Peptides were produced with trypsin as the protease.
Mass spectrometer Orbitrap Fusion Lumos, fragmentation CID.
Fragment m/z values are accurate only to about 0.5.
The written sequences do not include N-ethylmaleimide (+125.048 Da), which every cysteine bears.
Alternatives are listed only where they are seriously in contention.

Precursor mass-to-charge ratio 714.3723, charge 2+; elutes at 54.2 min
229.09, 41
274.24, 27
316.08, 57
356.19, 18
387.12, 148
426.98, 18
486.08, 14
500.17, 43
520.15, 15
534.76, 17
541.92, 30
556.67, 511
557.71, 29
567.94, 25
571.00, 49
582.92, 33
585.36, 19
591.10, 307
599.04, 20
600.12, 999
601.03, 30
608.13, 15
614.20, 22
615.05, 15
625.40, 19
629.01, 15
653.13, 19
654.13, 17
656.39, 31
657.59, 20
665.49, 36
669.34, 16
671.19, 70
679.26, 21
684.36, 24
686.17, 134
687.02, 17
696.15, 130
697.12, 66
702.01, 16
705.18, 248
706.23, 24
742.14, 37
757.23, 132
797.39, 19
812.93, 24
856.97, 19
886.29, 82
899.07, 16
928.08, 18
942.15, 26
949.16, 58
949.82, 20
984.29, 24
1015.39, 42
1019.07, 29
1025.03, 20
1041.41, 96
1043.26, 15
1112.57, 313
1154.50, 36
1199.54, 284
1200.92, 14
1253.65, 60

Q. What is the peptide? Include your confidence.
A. VESPEEADAILVR (confidence 99%)

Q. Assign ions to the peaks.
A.
229.09 → b2
274.24 → y2
316.08 → b3
387.12 → y3
500.17 → y4
556.67 → y10(2+)
591.10 → y11-H2O(2+)
600.12 → y11(2+)
671.19 → b6
686.17 → y6
687.02 → y6 isotope
705.18 → parent-H2O(2+)
742.14 → b7
757.23 → y7
886.29 → y8
1015.39 → y9
1041.41 → b10
1112.57 → y10
1154.50 → b11
1199.54 → y11
1253.65 → b12

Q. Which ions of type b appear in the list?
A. b2, b3, b6, b7, b10, b11 and b12.

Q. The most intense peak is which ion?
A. For m/z 600.12, the assignment is y11(2+): the last 11 residues (SPEEADAILVR), charge 2+.